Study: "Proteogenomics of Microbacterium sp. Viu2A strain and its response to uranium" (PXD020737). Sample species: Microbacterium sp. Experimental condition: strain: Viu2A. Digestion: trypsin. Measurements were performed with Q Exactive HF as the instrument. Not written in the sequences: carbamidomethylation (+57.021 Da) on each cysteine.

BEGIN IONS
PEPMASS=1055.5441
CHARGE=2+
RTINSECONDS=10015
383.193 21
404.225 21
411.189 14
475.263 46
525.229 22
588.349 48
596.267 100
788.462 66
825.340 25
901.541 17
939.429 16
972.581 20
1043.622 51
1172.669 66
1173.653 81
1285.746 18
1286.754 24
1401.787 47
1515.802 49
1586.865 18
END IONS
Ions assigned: 383.193 -> a4; 404.225 -> y4; 411.189 -> b4; 475.263 -> y5; 525.229 -> b5; 588.349 -> y6; 596.267 -> b6; 788.462 -> y8; 825.340 -> b8; 901.541 -> y9; 972.581 -> y10; 1043.622 -> y11; 1172.669 -> y12; 1285.746 -> y13; 1286.754 -> y13+i
Rank 1: (-17.03)-QADLNANDIEAAISIIAGTAR (99%)
Modifications: cyclisation to pyroglutamate on the N-terminus
Molecular formula: C89H148N26O33
Calculated mass: 2109.0702 Da
Error: +1.6 ppm
Neutral mass: 2109.074 Da